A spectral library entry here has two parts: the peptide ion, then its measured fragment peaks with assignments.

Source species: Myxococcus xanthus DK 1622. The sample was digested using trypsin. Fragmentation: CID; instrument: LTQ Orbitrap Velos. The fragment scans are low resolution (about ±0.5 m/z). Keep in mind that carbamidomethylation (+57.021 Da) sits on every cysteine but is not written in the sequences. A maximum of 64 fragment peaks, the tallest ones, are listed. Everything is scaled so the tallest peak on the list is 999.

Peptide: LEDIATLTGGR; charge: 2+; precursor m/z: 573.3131
215.25|146 "a_2 or y_2-NH3" / 243.11|295 "b_2" / 289.20|267 "y_3" / 335.23|210 / 358.17|371 "b_3" / 361.41|158 / 390.25|510 "y_4" / 434.32|133 /
441.12|108 / 443.28|236 "a_4" / 449.33|139 / 457.44|132 / 458.56|111 / 459.30|122 / 471.32|447 "b_4" / 472.31|179 "b_4+i" /
486.41|148 / 487.42|262 / 488.34|444 / 489.30|250 / 503.36|269 "y_5" / 512.39|132 / 530.27|211 / 540.56|134 /
541.51|119 / 542.37|332 "b_5" / 544.26|114 / 545.46|121 / 548.26|332 / 555.41|402 / 556.38|261 / 563.65|328 /
564.43|637 "precursor-H2O^2" / 565.28|116 / 597.38|452 / 598.39|294 / 603.45|144 / 604.46|960 "y_6" / 605.59|314 "y_6+i" / 643.41|169 "b_6" /
656.47|185 / 657.41|256 "y_7-H2O" / 658.38|277 "y_7-NH3" / 659.44|257 / 660.43|107 / 675.43|999 "y_7" / 676.45|223 "y_7+i" / 696.47|191 /
738.57|158 / 756.46|155 "b_7" / 788.57|200 "y_8" / 789.49|206 / 790.52|173 / 810.40|140 / 811.47|336 / 812.51|181 /
839.52|117 "b_8-H2O" / 857.56|150 "b_8" / 903.59|721 "y_9" / 904.61|183 "y_9+i" / 918.50|133 / 942.55|206 / 943.58|186 / 960.74|190
Posterior probability: 0.99

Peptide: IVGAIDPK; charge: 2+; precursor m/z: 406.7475
130.11|32 "y_1-NH3" / 146.97|135 "y_1" / 185.10|250 "a_2" / 213.06|262 "b_2" / 224.22|27 / 233.17|51 / 244.11|237 "y_2" / 245.02|36 /
261.07|40 / 278.11|32 / 288.02|27 / 291.07|35 / 292.09|31 / 333.04|32 / 335.12|76 / 336.02|37 /
338.27|37 / 341.29|70 / 348.91|27 / 350.04|44 / 361.07|66 / 362.10|51 / 363.11|82 / 364.12|29 /
371.15|36 / 373.40|36 / 375.23|36 / 376.17|57 / 377.01|62 / 378.19|100 / 379.12|84 / 383.22|47 /
384.05|88 / 384.82|115 / 388.23|190 / 389.13|199 / 389.97|70 / 391.22|67 / 392.39|70 / 396.26|49 /
397.16|351 / 397.98|306 / 398.72|27 / 438.00|30 / 454.38|32 / 472.26|50 "y_4" / 480.40|76 / 503.42|33 /
508.68|31 / 516.74|29 / 543.29|29 "y_5" / 561.61|54 / 569.32|293 "b_6" / 570.24|54 "b_6+i" / 588.30|35 / 600.34|999 "y_6" /
601.30|154 "y_6+i" / 602.32|38 / 609.35|37 / 628.31|122 / 629.31|44 / 643.36|50 / 699.39|60 "y_7" / 789.35|29
Posterior probability: 0.99

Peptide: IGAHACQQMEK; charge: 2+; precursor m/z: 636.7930
260.26|99 / 351.21|190 "a_4" / 359.19|116 / 379.17|212 "b_4" / 380.24|158 / 407.14|162 "y_3" / 422.27|93 / 450.28|290 "b_5" /
451.19|107 "b_5+i" / 491.25|105 / 499.12|90 / 500.25|91 / 505.16|129 / 507.40|180 / 508.28|124 / 516.30|999 "y_8^2" /
517.17|181 / 521.21|140 / 522.32|94 / 535.41|121 "y_4" / 538.28|139 / 547.28|129 / 551.79|280 "y_9^2" / 572.35|113 /
576.23|131 / 580.53|464 "y_10^2" / 591.13|127 / 592.32|206 "b_6-H2O" / 593.24|218 / 594.25|92 / 604.18|185 / 605.43|167 /
606.56|243 / 609.16|96 / 610.69|211 / 614.09|136 / 615.05|191 / 618.34|575 / 619.33|856 / 620.35|156 /
621.64|137 / 623.73|160 / 627.16|408 / 628.09|653 "precursor-H2O^2" / 629.10|95 / 663.39|194 "y_5" / 738.42|134 "b_7" / 776.00|145 /
823.51|595 "y_6" / 824.36|165 "y_6+i" / 825.28|205 / 825.89|188 / 838.36|115 / 866.44|221 "b_8" / 894.45|848 "y_7" / 895.49|435 "y_7+i" /
900.56|226 / 905.38|126 / 906.30|118 / 997.54|218 "b_9" / 998.69|107 "b_9+i" / 1126.57|241 "b_10" / 1127.51|172 "b_10+i" / 1144.76|88
Posterior probability: 0.99